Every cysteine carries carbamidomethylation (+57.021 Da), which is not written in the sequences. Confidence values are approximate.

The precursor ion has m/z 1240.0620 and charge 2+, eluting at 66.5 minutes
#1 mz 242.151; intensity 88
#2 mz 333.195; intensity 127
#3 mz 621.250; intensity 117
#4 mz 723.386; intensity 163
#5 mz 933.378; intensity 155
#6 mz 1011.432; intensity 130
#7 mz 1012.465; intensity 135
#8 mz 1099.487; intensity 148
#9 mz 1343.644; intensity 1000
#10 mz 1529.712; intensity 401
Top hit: MGGDGQLQYWPFSSSDLYNWK, 0.90
Error: +5.8 ppm | Intensity explained: 95% | Cleavages seen: 6 of 20 | Observed mass: 2478.109 Da | Order not fixed by the main ion series: M1-Y9, P11-F12, S14-D16, L17-N19, W20-K21
Marked peaks: 333.195: y2; 723.386: y5; 1012.465: y8; 1099.487: y9; 1343.644: y11; 1529.712: y12; 933.378: b9-NH3; 242.151: int QL; 621.250: int PFSSSD

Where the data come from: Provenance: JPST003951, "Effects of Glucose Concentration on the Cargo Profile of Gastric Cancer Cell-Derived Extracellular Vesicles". In terms of species, the sample is from Mus musculus. Conditions of this sample: strain: GAN-KP gastric cancer cells; material: extracellular vesicles from conditioned medium. The proteins underwent trypsin digestion. Source instrument: Q Exactive.